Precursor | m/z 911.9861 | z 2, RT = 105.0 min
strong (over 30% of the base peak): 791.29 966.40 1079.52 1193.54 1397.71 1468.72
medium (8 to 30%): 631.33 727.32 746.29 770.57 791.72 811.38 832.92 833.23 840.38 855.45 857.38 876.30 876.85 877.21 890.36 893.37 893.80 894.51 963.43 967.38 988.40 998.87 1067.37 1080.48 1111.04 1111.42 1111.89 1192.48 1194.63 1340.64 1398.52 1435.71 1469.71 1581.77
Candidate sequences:
1. LQIAGFNLGYDETLLR (prob. 0.99)
Modified residues: none
Formula: C83H131N21O25
Precursor error: -2.7 ppm
Intensity explained: 71%
Bonds covered: 10 of 15
Observed mass: 1821.958 Da
Order not fixed by the main ion series: G9-Y10, E12-R16
Peaks accounted for:
631.33 y5+
727.32 b7-NH3+
746.29 y6+
791.29 y14++
840.38 b8-NH3+
855.45 y15++
857.38 b8+
966.40 y8+
967.38 y8+ isotope
1079.52 y9+
1080.48 y9+ isotope
1192.48 b11+
1193.54 y10+
1194.63 y10+ isotope
1340.64 y11+
1397.71 y12+
1398.52 y12+ isotope
1468.72 y13+
1469.71 y13+ isotope
1581.77 y14+

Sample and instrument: Species of origin: Rhizobium cf. leguminosarum. The sample: material: whole cell lysate; treatment: sulfoquinovose. Digestion enzyme: trypsin. MS instrument: LTQ Orbitrap Elite | fragmentation: CID. Fragments were measured at unit resolution, so match them within 0.5 m/z.